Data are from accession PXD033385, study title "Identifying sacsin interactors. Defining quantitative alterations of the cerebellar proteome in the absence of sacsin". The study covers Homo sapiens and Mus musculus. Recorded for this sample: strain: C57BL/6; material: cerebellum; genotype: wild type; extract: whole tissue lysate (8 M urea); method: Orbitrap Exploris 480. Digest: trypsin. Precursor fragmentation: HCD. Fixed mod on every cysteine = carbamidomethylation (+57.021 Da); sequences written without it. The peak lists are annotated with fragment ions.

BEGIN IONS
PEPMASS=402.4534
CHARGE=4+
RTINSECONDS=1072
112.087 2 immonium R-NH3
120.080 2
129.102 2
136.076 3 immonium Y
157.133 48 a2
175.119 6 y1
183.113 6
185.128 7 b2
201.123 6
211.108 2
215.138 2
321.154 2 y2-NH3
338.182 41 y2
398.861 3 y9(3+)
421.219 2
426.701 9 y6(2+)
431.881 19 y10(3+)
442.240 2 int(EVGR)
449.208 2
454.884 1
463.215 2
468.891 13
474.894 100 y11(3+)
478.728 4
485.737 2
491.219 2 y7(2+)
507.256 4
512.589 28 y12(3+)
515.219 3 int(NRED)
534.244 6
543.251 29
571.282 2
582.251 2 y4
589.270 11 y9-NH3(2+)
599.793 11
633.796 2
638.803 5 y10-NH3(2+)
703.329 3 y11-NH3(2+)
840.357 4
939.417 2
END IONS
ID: AIEVGRENREDYR
Probability: 0.99
Mods: none | Calculated mass: 1605.7859 Da | Precursor error: -0.9 ppm | Bonds covered: 9 of 12 | Neutral mass: 1605.784 Da | Residues the ladder does not order: G5-R6, N8-R9, E10-D11